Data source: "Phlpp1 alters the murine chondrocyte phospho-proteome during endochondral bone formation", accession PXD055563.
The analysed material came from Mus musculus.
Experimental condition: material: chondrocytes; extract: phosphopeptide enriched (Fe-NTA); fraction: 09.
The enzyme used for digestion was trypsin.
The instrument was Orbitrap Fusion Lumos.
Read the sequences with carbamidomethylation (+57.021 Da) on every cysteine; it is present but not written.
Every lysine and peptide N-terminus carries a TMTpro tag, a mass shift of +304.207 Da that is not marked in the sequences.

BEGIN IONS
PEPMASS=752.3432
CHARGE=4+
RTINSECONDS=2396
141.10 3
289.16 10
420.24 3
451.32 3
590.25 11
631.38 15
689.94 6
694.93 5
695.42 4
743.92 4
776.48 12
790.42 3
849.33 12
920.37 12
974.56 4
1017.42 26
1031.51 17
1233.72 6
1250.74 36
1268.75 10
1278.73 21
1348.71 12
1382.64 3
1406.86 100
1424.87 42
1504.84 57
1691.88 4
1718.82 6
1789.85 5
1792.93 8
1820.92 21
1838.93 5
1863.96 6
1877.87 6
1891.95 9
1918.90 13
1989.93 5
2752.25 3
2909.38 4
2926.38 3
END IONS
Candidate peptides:
1. DGAERES[Phospho]PRPPAAAEAPAGSDGEDGGR (prob. 90%)
PTMs: phosphorylation on S7
Chemical formula: C112[13C]7H190N37[15N]2O50P
Monoisotopic mass: 3005.3437 Da
Precursor mass error: +0.0 ppm
Explained intensity: 31%
Bond coverage: 11 of 26
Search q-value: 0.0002
Residues the ladder does not order: G2-S7, P8-R9, P10-A13, G19-D21, G22-D24, G25-R27
Explained peaks: 289.16 is y3, 420.24 is b1, 590.25 is y6, 849.33 is y9, 920.37 is y10, 1017.42 is y11, 1031.51 is b7-H3PO4, 1382.64 is b9, 1691.88 is b14-H3PO4, 1718.82 is b13, 1789.85 is b14, 1820.92 is b15-H3PO4, 1877.87 is y20, 1891.95 is b16-H3PO4, 1918.90 is b15, 1989.93 is b16